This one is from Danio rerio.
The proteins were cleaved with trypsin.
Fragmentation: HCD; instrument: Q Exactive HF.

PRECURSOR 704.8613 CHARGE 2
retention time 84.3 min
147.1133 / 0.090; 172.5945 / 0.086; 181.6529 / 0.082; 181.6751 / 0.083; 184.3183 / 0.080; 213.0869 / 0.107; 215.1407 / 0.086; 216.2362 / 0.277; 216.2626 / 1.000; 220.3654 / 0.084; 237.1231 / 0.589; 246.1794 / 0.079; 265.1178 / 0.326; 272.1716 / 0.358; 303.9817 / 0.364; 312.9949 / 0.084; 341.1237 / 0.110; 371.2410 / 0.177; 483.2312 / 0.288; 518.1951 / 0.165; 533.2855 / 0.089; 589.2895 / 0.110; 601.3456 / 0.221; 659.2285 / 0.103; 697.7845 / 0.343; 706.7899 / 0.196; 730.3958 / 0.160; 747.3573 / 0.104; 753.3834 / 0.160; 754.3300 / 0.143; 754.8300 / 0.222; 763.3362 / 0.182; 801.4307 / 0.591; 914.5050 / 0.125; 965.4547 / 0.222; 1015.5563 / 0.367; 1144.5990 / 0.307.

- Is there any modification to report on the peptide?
  None to report.

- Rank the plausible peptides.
  TYETLAEMVVPR (99%)

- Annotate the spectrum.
  y2 = 272.17, y3 = 371.24, y5 = 601.35, y6 = 730.40, y7 = 801.43, y8 = 914.51, y9 = 1015.56, y10 = 1144.60, b2 = 265.12, a2 = 237.12

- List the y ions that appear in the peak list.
  y2, y3, y5, y6, y7, y8, y9 and y10.

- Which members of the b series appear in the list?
  b2.

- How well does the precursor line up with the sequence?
  m/z (calc) = 704.8607; error = +0.9 ppm.